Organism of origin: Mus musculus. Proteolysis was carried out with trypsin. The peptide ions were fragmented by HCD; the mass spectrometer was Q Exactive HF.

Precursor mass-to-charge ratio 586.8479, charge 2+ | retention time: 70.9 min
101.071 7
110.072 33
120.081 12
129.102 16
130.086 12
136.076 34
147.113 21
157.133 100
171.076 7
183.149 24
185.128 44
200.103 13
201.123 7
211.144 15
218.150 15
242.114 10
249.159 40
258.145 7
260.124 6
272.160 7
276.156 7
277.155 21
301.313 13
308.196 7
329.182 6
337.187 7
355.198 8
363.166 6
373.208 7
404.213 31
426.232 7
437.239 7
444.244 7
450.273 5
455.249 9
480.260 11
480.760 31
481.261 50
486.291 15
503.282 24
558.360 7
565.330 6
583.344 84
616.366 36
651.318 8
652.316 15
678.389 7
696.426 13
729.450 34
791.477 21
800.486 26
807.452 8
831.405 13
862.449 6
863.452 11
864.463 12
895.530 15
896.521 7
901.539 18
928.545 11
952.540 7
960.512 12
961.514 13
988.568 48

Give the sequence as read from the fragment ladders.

Precursor: m/z 586.8479; charge: 2+; neutral mass: 1171.681 Da.

Beginning at water plus a proton (19.018), read the y ions from the C-terminus:
y1 147.113: +128.095 = K
y2 218.150: +71.037 = A
y ion 404.213: +186.063 = a gap, perhaps W, or A + D, or E + G
y ion 503.282: +99.069 = V
y ion 616.366: +113.084 = L/I
y ion 729.450: +113.084 = L/I
y ion 800.486: +71.036 = A
y ion 901.539: +101.053 = T
y ion 988.568: +87.029 = S
Whole peptide (MH+) minus the last y ion: 184.12 = a gap, perhaps A + L/I

b series, read from the N-terminus, beginning at a proton (1.007):
b2 185.128: +184.121 = a gap, perhaps A + L/I
b3 272.160: +87.032 = S
b4 373.208: +101.048 = T
b5 444.244: +71.036 = A

Combined: [184.121]STALLV[186.063]AK. These steps give only the mass of each gap. Leu and Ile weigh the same, so both are written L.

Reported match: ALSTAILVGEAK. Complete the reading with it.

The gap of 184.121 is AL, calculated 184.121.
The gap of 186.063 is GE, calculated 186.064.
Peptide mass: 1171.681 Da (calculated).

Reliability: 99%
Assignments: y1 (147.113); y2 (218.150); y4 (404.213); y5 (503.282); y6 (616.366); y7 (729.450); y8 (800.486); y9 (901.539); y10 (988.568); b2 (185.128); b3 (272.160); b4 (373.208); b5 (444.244); y1-H2O (129.102); y1-NH3 (130.086); y2-NH3 (201.123); y3-H2O (329.182); b4-H2O (355.198); b5-H2O (426.232); a2 (157.133); STA-H2O internal (242.114); STA internal (260.124)